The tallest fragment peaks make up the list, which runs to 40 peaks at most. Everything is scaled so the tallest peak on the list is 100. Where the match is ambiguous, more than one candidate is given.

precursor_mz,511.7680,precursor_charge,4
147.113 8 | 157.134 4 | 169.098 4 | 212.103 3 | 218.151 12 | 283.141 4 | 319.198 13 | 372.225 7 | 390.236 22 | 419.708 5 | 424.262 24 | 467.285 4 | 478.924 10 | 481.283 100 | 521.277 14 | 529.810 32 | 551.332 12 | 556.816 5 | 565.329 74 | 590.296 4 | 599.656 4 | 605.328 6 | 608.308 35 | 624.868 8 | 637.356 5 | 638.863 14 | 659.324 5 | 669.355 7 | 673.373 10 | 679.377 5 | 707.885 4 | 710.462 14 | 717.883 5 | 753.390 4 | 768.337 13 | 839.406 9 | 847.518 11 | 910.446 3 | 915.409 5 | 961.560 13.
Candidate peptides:
1. VRVELLHNPAFC[+57.0215]SMATAK 0.99
Modifications: carbamidomethylation on C12; Monoisotopic mass: 2043.0394 Da; Error: +1.7 ppm; Backbone bonds with an ion: 12 of 17; Neutral mass: 2043.043 Da; Residues the ladder does not order: V1-L6
Peak labels: y1+ = 147.113, int(PA) = 169.098, int(NP) = 212.103, y2+ = 218.151, int(NPA) = 283.141, y3+ = 319.198, y4-H2O+ = 372.225, y4+ = 390.236, b7++ = 424.262, b8++ = 481.283, y5+ = 521.277, b9++ = 529.810, b10-NH3++ = 556.816, b10++ = 565.329, y6-H2O+ = 590.296, y6+ = 608.308, b11++ = 638.863, b6+ = 710.462, b13-H2O++ = 753.390, y7+ = 768.337, b7+ = 847.518, y8+ = 915.409, b8+ = 961.560

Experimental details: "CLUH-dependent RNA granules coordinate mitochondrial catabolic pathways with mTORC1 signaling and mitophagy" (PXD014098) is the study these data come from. Source organism: Mus musculus. Conditions of this sample: material: primary hepatocytes; genotype: liver-specific Cluh knockout. The peptides result from digestion with trypsin. Fragmentation: HCD; instrument: Q Exactive.